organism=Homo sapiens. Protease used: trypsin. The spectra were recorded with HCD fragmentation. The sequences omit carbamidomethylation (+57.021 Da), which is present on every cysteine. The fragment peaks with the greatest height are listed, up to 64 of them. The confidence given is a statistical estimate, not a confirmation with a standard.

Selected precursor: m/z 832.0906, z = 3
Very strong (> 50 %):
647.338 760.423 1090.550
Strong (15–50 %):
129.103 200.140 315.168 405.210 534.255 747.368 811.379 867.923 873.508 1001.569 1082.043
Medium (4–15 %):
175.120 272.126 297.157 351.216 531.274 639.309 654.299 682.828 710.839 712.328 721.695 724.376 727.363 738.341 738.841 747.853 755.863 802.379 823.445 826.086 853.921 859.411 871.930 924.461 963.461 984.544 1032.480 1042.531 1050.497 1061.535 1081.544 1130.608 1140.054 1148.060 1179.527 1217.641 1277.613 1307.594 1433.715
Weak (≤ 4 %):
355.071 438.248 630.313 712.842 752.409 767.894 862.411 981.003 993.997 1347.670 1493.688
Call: AKDPPRSPPDSESEQLLLETER (prob. 0.99)
Calculated mass: 2493.2347 Da; Error: +6.1 ppm; Share of listed intensity explained: 76%; Cleavages seen: 13 of 21; Source protein: Pleckstrin homology domain-containing family O member 1 (PLEKHO1, Q53GL0); Organism: Homo sapiens; Order taken from the database: A1-K2, P4-S7, P8-D10, S11-E12, T20-E21
Ion assignments: 175.12 [y1], 405.21 [y3], 534.26 [y4], 647.34 [y5], 760.42 [y6], 873.51 [y7], 1001.57 [y8], 1130.61 [y9], 1217.64 [y10], 1433.72 [y12], 871.93 [y15^2], 1090.55 [y19^2], 1148.06 [y20^2], 200.14 [b2], 315.17 [b3], 752.41 [b7], 1061.54 [b10], 531.27 [b10^2], 1277.61 [b12], 639.31 [b12^2], 682.83 [b13^2], 1493.69 [b14], 811.38 [b15^2], 867.92 [b16^2], 924.46 [b17^2], 981.00 [b18^2], 630.31 [y5-NH3], 984.54 [y8-NH3], 1081.54 [y19-H2O^2], 1082.04 [y19-NH3^2], 297.16 [b3-H2O], 738.34 [b14-H2O^2], 738.84 [b14-NH3^2], 802.38 [b15-H2O^2], 859.41 [b16-NH3^2], 826.09 [precursor-H2O^3], 351.22 [internal PPR], 438.25 [internal PPRS]